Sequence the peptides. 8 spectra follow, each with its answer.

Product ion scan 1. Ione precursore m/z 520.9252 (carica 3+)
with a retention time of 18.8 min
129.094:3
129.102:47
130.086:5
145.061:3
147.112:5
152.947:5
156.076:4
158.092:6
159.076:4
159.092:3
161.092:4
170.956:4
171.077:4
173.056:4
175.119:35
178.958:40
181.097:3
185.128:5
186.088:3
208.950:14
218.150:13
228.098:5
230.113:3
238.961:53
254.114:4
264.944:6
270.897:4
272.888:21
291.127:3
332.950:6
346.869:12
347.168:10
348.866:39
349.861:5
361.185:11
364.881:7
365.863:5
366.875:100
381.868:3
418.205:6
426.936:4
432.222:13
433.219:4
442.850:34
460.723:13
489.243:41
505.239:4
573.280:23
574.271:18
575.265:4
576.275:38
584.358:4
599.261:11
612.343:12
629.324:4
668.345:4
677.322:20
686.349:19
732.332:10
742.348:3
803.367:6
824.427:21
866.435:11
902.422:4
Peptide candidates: {"KVTQGDGPTTSGAADR": "99%"}
Formula: C62H105N21O26 | Theoretical neutral mass: 1559.7540 Da
Interpreted peaks:
158.092: y1-NH3
175.119: y1
181.097: y3++
361.185: y3
432.222: y4
489.243: y5
576.275: y6
629.324: b6
668.345: b7-H2O
677.322: y7
686.349: b7
866.435: b9-H2O

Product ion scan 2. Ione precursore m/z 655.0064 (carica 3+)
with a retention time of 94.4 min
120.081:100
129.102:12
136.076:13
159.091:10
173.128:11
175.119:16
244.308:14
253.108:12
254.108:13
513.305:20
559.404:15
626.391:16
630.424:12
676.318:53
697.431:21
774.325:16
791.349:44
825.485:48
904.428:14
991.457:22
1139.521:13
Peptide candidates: {"KGDIVLAQFSLDNSWNR": "99%"}
Formula: C87H135N25O27 | Theoretical neutral mass: 1961.9959 Da
Interpreted peaks:
120.081: F immonium
159.091: W immonium
175.119: y1
513.305: b5
626.391: b6
676.318: y5
697.431: b7
774.325: y6-NH3
791.349: y6
825.485: b8
904.428: y7
991.457: y8

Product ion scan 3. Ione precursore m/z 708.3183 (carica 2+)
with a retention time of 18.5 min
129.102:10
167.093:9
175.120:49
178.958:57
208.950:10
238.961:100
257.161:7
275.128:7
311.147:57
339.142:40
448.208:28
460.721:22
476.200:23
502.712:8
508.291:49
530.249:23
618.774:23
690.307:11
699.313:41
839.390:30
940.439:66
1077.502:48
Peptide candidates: {"SGGHHTSEDYAVR": "90%"}
Formula: C58H86N20O22 | Theoretical neutral mass: 1414.6226 Da
Interpreted peaks:
175.120: y1
257.161: y2-NH3
275.128: int. HH
311.147: a4
339.142: b4
448.208: a5
476.200: b5
508.291: y4
530.249: y9-H2O++
699.313: p-H2O++
839.390: y7
940.439: y8
1077.502: y9

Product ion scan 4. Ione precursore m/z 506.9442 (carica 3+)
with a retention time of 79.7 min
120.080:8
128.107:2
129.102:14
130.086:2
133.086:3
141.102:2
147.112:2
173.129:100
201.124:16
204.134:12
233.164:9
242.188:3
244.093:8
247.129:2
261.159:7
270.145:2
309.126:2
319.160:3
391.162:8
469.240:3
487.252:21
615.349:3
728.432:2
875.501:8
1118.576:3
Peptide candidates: {"SLSINEFLKPADGK": "99%"}
Formula: C68H111N17O22 | Theoretical neutral mass: 1517.8090 Da
Interpreted peaks:
120.080: F immonium
129.102: y1-H2O
130.086: y1-NH3
147.112: y1
173.129: a2
201.124: b2
204.134: y2
233.164: int. FL-CO
242.188: int. LK
244.093: int. NE
261.159: int. FL
270.145: b3-H2O
319.160: y3
391.162: int. NEF
469.240: y5-H2O
487.252: y5
615.349: y6
728.432: y7
875.501: y8
1118.576: y10

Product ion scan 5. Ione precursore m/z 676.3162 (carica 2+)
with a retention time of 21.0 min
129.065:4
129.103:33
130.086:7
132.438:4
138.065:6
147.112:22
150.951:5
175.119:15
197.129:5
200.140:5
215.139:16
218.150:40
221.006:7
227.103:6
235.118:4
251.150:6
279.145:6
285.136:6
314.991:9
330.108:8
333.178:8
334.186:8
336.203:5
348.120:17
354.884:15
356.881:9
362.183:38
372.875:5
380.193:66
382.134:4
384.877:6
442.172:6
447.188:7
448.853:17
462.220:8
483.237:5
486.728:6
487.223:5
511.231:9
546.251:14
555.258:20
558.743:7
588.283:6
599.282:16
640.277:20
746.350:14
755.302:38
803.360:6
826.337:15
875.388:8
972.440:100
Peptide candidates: {"ELHPEFHEDAK": "99%"}
Formula: C60H86N16O20 | Theoretical neutral mass: 1350.6204 Da
Interpreted peaks:
129.103: y1-H2O
130.086: y1-NH3
147.112: y1
200.140: y2-H2O
215.139: a2
218.150: y2
227.103: int. PE
235.118: int. HP
251.150: int. LH
285.136: int. FH
333.178: y3
362.183: b3-H2O
380.193: b3
382.134: int. HED
462.220: y4
486.728: y8++
511.231: int. HPEF
546.251: y9-H2O++
555.258: y9++
558.743: b9-H2O++
588.283: b5-H2O
599.282: y5
640.277: int. PEFHE
746.350: y6
755.302: int. PEFHED
875.388: y7
972.440: y8

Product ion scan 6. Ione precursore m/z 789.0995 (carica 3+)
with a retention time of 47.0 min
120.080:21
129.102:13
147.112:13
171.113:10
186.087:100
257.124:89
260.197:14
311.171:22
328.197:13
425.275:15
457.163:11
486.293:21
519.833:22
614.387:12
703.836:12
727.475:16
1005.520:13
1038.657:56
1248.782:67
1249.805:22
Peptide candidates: {"ANAVEEDTSSLPLPTLLKPELK": "90%"}
Formula: C105H177N25O36 | Theoretical neutral mass: 2364.2788 Da
Interpreted peaks:
129.102: y1-H2O
147.112: y1
171.113: int. AV
186.087: b2
257.124: b3
260.197: y2
425.275: int. LPTL
486.293: y4
519.833: y9++
614.387: y5
727.475: y6
1038.657: y9
1248.782: y11

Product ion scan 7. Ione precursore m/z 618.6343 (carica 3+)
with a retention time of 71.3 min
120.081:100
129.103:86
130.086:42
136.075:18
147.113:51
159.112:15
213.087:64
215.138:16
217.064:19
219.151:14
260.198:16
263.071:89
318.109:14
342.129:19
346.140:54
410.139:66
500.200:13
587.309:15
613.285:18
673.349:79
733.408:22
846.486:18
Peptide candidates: {"M[Oxidation]DFVPDESAIKTDEIK": "90%"}
Formula: C80H128N18O30S | Theoretical neutral mass: 1852.8764 Da
Interpreted peaks:
120.081: F immonium
129.103: y1-H2O
130.086: y1-NH3
147.113: y1
213.087: int. PD
260.198: y2
263.071: b2
342.129: int. PDE
346.140: b3-CH4SO
410.139: b3
500.200: int. PDESA
587.309: y5-H2O
613.285: int. PDESAI
673.349: y12++
733.408: y6
846.486: y7

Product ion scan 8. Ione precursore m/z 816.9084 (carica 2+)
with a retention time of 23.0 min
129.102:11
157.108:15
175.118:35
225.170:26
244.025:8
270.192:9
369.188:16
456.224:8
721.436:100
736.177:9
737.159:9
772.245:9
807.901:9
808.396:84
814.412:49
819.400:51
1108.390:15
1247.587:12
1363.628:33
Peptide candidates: {"RLPYSSDVNQSPNR": "90%"}
Formula: C68H109N23O24 | Theoretical neutral mass: 1631.8016 Da
Interpreted peaks:
157.108: y1-H2O
175.118: y1
270.192: b2
369.188: y3-NH3
456.224: y4-NH3
807.901: p-H2O++
808.396: p-NH3++
814.412: y7
819.400: b7
1247.587: b11
1363.628: y12

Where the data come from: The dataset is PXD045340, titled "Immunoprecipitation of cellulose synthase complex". Taxonomy: Arabidopsis thaliana. Sample details: material: seedlings; genotype: expressing LTi6b-GFP; treatment: control bait LTi6b-GFP; time: 10 days old; extract: GFP-Trap immunoprecipitation, on-bead trypsin digest. Digestion protease: trypsin. Acquired on Q Exactive with HCD.